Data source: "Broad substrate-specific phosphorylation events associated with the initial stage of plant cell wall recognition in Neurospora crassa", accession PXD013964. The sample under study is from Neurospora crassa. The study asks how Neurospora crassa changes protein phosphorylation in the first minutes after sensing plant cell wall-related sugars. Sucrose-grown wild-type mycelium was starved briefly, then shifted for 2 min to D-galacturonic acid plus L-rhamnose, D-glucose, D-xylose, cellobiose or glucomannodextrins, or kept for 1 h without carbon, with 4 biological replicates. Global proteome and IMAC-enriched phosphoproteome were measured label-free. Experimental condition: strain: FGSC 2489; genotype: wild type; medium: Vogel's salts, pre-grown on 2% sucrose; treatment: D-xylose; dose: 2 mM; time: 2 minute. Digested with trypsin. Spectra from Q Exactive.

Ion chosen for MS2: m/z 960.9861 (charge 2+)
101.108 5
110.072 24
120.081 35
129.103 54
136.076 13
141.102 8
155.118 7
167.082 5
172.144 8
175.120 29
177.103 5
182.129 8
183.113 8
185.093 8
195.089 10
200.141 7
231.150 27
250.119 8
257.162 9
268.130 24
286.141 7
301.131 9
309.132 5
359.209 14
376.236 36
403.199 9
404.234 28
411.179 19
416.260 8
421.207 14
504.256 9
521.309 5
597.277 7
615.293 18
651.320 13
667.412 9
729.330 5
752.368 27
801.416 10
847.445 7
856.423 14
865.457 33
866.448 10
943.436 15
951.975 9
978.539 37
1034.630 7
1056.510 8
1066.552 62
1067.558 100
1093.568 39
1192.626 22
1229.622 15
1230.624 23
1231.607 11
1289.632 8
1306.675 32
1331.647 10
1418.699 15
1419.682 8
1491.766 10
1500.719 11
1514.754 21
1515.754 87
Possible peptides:
- KYEGHNVDILTFNQSR - firm
Monoisotopic mass: 1919.9490 Da | Error: +4.5 ppm | Share of listed intensity explained: 38% | Bond coverage: 10 of 15 | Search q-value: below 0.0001 | From protein: UTP--glucose-1-phosphate uridylyltransferase (NCU02797, Q7SEL5) | Position in protein: 192-207 | Order not shown by the fragments: K1-E3, G4-H5, N13-S15
Explained peaks: 1093.568 is y_9+, 978.539 is y_8+, 120.081 is immonium F, 865.457 is y_7+, 1306.675 is y_11+, 175.120 is y_1+, 752.368 is y_6+, 110.072 is immonium H, 1192.626 is y_10+, 1514.754 is b_13-NH3+, 615.293 is b_5+, 943.436 is b_8+, 421.207 is b_3+, 651.320 is y_5+, 136.076 is immonium Y, 504.256 is y_4+, 951.975 is precursor-H2O++, 403.199 is b_3-H2O+, 1056.510 is b_9+, 1289.632 is y_11-NH3+, 847.445 is y_7-H2O+, 597.277 is b_5-H2O+, 309.132 is int. GHN, 101.108 is a_1+, 729.330 is b_6+